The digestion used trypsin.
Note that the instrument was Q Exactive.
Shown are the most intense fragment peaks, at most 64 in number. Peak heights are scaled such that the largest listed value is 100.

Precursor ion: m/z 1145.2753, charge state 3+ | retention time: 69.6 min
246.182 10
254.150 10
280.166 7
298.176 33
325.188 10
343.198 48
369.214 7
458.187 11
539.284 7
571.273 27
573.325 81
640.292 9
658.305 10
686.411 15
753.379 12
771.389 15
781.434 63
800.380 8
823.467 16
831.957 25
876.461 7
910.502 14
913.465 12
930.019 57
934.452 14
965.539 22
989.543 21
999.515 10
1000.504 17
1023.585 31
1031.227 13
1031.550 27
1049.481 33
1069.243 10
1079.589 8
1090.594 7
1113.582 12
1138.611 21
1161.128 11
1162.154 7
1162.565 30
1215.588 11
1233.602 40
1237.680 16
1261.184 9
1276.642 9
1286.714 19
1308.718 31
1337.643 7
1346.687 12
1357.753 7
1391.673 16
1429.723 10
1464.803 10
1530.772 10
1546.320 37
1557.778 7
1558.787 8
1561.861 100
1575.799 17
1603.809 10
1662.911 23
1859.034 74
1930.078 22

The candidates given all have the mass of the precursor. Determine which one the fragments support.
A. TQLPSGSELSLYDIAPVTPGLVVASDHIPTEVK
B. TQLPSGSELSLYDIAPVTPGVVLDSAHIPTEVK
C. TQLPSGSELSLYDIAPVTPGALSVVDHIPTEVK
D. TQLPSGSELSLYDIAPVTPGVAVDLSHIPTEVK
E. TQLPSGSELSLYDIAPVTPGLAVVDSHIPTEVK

Which one? D, TQLPSGSELSLYDIAPVTPGVAVDLSHIPTEVK. Matching the b and y ions to the spectrum gives 25 for A, 26 for B, 25 for C, 30 for D and 26 for E.

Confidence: 99%
Marked peaks: y(2) +VK at 246.182, y(5) +PTE at 573.325, y(6) +I at 686.411, y(7) +H at 823.467, y(8) +S at 910.502, y(9) +L at 1023.585, y(10) +D at 1138.611, y(11) +V at 1237.680, y(12) +A at 1308.718, y(14) +GV at 1464.803, y(15) +P at 1561.861, y(15)++ at 781.434, y(16) +T at 1662.911, y(16)++ at 831.957, y(18) +PV at 1859.034, y(18)++ at 930.019, y(19) +A at 1930.078, y(19)++ at 965.539, y(21)++ +DI at 1079.589, y(22)++ +Y at 1161.128, y(24)++ +SL at 1261.184, y(30)++ at 1546.320, y(30)+++ at 1031.227, b(3) +TQL at 343.198, b(8) at 800.380, b(9) +L at 913.465, b(10) +S at 1000.504, b(11) +L at 1113.582, b(12) +Y at 1276.642, b(13) +D at 1391.673, b(15) +IA at 1575.799, b(3)-H2O at 325.188, b(15)-H2O at 1557.778, int(PGV) at 254.150, int(LPS-H2O) at 280.166, int(LPS) at 298.176, int(APVT) at 369.214, int(PSGSE) at 458.187, int(PGVAVD) at 539.284, int(PSGSEL) at 571.273, y(30)+++ isotope at 1031.550, b(15)-H2O isotope at 1558.787